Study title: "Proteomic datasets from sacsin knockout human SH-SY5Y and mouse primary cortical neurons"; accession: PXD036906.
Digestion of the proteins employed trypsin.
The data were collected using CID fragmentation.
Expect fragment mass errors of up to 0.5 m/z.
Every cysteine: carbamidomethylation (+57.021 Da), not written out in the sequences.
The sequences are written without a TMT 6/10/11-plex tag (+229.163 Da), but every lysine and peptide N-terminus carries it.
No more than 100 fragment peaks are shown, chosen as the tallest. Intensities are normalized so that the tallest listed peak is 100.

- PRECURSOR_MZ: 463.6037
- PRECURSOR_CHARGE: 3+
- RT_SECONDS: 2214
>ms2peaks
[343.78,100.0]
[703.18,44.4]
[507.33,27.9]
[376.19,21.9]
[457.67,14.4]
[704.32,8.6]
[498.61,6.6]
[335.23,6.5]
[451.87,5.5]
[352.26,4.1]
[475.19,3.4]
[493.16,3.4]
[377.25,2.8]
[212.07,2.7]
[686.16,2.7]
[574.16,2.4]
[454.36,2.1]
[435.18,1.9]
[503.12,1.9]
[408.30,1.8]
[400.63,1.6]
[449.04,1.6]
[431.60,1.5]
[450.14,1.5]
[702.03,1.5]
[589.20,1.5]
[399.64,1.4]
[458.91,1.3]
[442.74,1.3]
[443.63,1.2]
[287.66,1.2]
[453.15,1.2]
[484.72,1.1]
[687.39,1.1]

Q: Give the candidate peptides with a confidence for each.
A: AAMAEPNVK
Match confidence: 99%

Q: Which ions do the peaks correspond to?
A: y1+ (376.19), y4++ (343.78), b4+ (574.16), b5+ (703.18), b5++ (352.26), b8++ (507.33), y1+ 13C (377.25), b5+ 13C (704.32)

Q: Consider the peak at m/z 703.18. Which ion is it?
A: The ion observed at m/z 703.18 is b5+. It represents the first 5 residues (AAMAE), charge 1+.

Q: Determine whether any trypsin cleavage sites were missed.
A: None.